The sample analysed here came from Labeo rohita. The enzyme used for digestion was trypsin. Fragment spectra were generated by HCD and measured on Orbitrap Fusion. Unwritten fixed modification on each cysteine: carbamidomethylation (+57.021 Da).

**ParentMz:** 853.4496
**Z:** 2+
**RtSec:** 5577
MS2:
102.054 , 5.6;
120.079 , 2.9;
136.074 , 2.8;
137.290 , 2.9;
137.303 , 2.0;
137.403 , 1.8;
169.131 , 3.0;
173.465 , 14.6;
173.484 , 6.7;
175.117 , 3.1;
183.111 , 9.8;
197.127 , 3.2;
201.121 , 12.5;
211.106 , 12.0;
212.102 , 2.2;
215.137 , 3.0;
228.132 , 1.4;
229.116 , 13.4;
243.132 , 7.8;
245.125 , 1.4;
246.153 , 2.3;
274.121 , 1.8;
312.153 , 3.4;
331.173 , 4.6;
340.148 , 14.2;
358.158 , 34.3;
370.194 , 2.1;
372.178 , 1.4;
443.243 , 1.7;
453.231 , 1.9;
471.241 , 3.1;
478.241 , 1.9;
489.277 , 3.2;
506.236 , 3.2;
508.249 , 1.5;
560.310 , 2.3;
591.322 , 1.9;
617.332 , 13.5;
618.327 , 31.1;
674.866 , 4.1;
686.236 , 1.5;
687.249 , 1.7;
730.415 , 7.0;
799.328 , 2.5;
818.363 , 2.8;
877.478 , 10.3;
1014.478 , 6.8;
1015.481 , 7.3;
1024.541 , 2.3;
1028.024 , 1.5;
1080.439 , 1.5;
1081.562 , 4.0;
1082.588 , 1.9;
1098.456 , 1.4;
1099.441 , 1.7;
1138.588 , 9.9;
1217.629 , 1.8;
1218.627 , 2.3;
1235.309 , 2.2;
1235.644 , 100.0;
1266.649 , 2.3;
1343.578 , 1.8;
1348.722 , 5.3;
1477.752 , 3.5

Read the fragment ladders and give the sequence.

The precursor m/z of 853.4496 at charge 2+ translates to a neutral mass of 1704.885 Da.

y ions, from the C-terminus, starting at water plus a proton (19.018):
y1 175.117: +156.099 = R
y? 489.277: +314.160 = perhaps K + W (order unknown)
y? 560.310: +71.033 = A
y? 617.332: +57.022 = G
y? 730.415: +113.083 = L/I
y? 877.478: +147.063 = F
y? 1024.541: +147.063 = F
y? 1081.562: +57.021 = G
y? 1138.588: +57.026 = G
y? 1235.644: +97.056 = P
y? 1348.722: +113.078 = L/I
y? 1477.752: +129.030 = E
Last y -> MH+ (whole peptide): 228.14 = residues not identified by this step

Start at 1.007 (a proton) and follow the b series from the N-terminus:
b2 229.116: +228.109 = perhaps D + L/I, or E + V, or M + P (order unknown)
b3 358.158: +129.042 = E
b4 471.241: +113.083 = L/I

The steps fix [gap 228.109]ELPGGFFLGA[gap 314.160]R, where a mass stands for residues that they leave open. I and L are not distinguished.

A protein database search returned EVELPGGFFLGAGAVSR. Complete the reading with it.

EV weighs 228.111, for the gap of 228.109.
GAVS weighs 314.159, for the gap of 314.160.
Peptide mass: 1704.884 Da (calculated).

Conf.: confident
Assignments:
- 102.054: a1
- 120.079: imm F
- 175.117: y1
- 201.121: a2
- 211.106: b2-H2O
- 212.102: PGG internal
- 215.137: EL-CO internal
- 228.132: GAV internal
- 229.116: b2
- 243.132: EL internal
- 245.125: y2-NH3
- 340.148: b3-H2O
- 358.158: b3
- 443.243: a4
- 453.231: b4-H2O
- 471.241: b4
- 489.277: y5
- 506.236: PGGFF internal
- 560.310: y6
- 617.332: y7
- 618.327: y13²⁺
- 674.866: y14²⁺
- 730.415: y8
- 877.478: y9
- 1024.541: y10
- 1081.562: y11
- 1138.588: y12
- 1218.627: y13-NH3
- 1235.644: y13
- 1348.722: y14
- 1477.752: y15